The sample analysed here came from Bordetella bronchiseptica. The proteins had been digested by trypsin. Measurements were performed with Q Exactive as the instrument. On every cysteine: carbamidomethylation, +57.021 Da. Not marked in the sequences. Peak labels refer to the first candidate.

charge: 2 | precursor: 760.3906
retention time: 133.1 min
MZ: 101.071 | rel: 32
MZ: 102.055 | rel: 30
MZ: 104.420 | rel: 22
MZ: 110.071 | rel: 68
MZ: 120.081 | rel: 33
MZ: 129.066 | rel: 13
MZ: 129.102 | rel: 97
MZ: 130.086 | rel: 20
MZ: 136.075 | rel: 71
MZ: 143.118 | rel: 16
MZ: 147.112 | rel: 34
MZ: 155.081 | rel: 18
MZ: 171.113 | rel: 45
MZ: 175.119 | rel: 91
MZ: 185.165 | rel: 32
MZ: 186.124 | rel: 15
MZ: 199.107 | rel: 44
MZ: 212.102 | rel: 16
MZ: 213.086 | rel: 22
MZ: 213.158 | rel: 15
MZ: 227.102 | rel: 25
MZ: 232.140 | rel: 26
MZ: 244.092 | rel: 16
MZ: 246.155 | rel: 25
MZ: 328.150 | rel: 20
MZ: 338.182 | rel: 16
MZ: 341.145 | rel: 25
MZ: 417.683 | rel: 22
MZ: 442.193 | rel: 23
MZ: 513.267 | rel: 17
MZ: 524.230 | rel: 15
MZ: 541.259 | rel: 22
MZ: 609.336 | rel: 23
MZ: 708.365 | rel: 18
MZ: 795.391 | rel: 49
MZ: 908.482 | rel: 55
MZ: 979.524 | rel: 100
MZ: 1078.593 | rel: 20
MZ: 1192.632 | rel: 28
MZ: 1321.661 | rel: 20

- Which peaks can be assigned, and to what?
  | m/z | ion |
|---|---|
| 175.119 | y1 +R |
| 338.182 | y2 +Y |
| 708.365 | y5 +QEI |
| 795.391 | y6 +S |
| 908.482 | y7 +L |
| 979.524 | y8 +A |
| 1078.593 | y9 +V |
| 1192.632 | y10 +N |
| 1321.661 | y11 +E |
| 199.107 | b2 +TP |
| 328.150 | b3 +E |
| 442.193 | b4 +N |
| 541.259 | b5 +V |
| 524.230 | b5-NH3 |
| 171.113 | a2 |
| 513.267 | a5 |
| 227.102 | internal PE |
| 244.092 | internal EN |
| 341.145 | internal PEN |
| 101.071 | imm Q |
| 102.055 | imm E |
| 136.075 | imm Y |

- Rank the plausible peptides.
  TPENVALSQEIYR 0.99

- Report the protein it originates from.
  Methionine--tRNA ligase (metG, Q7WP45), residues 97 to 109.

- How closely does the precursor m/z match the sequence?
  -0.8 ppm, based on a calculated m/z of 760.3912.